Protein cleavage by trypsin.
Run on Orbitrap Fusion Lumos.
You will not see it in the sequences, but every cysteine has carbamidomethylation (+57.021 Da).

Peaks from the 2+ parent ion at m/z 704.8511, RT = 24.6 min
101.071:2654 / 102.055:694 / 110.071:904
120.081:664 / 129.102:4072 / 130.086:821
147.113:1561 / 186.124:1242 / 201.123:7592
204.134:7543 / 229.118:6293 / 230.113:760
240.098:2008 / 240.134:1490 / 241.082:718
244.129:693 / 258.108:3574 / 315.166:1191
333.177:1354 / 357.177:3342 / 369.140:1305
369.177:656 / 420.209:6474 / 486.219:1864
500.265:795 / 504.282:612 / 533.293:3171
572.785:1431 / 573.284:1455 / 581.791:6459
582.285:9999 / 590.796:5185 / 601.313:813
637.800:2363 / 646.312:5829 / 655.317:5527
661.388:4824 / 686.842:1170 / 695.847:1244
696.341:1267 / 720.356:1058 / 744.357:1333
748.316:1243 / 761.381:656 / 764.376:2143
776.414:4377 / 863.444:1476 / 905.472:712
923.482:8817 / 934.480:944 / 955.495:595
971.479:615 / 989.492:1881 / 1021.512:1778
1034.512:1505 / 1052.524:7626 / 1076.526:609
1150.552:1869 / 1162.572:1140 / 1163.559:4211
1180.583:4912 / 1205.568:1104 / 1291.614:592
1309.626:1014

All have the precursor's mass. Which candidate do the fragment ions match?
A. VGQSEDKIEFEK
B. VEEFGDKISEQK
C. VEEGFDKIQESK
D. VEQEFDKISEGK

VEQEFDKISEGK, labeled D. Matched b and y ions stand at 4 for A, 6 for B, 6 for C and 20 for D.

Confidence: 99%
Fragment assignments: 101.071 imm Q; 102.055 imm E; 120.081 imm F; 129.102 y1-18; 130.086 y1-17; 147.113 y1; 186.124 y2-18; 201.123 a2; 204.134 y2; 229.118 b2; 230.113 internal-EQ-28; 240.098 internal-EQ-18; 244.129 internal-DK; 258.108 internal-EQ; 315.166 y3-18; 333.177 y3; 357.177 b3; 420.209 y4; 486.219 b4; 504.282 internal-FDKI; 533.293 y5; 581.791 y10-18^2; 582.285 y10-17^2; 590.796 y10^2; 646.312 y11-18^2; 655.317 y11^2; 661.388 y6; 695.847 p-18^2; 696.341 p-17^2; 748.316 b6; 776.414 y7; 905.472 y8-18; 923.482 y8; 971.479 b8-18; 989.492 b8; 1034.512 y9-18; 1052.524 y9; 1076.526 b9; 1162.572 y10-18; 1163.559 y10-17; 1180.583 y10; 1205.568 b10; 1291.614 y11-18; 1309.626 y11
Another precursor seems to contribute: EKESAVYTPMPR (2+, m/z 704.35): 500.265 y4; 601.313 y5; 764.376 y6; 863.444 y7; 934.480 y8; 1021.512 y9; 1150.552 y10